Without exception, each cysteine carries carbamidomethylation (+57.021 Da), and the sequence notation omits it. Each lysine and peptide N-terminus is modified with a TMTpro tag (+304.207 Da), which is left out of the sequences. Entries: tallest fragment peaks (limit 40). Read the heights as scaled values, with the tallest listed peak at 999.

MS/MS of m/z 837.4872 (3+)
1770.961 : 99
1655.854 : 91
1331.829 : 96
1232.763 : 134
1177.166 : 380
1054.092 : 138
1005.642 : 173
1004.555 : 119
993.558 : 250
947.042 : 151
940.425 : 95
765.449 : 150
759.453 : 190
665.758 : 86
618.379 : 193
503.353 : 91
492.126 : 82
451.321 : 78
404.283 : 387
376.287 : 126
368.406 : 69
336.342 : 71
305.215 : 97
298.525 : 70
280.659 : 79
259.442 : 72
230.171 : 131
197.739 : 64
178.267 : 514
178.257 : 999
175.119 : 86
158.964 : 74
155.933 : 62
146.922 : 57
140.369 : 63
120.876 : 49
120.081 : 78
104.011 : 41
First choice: VVDFIDEGVNIGLEVKR
Confidence: 0.99
Modified residues: only the fixed ones
Calculated mass: 2509.4401 Da
Precursor error: -0.1 ppm
Bonds covered: 9 of 16
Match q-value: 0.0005
Neutral mass: 2509.440 Da
What each peak is:
imm F	120.08
y1	175.12
intact tag	305.22
a1	376.29
b1	404.28
b2	503.35
b3	618.38
y11²⁺	759.45
b4	765.45
y14²⁺	947.04
b6	993.56
y15²⁺	1004.56
y6	1005.64
y16²⁺	1054.09
y8	1232.76
y9	1331.83

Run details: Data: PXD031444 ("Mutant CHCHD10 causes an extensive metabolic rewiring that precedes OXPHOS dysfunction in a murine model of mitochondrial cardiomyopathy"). Sample from Mus musculus. Sample details: material: heart. Enzyme: trypsin. Fragmentation: HCD; instrument: Orbitrap Fusion Lumos.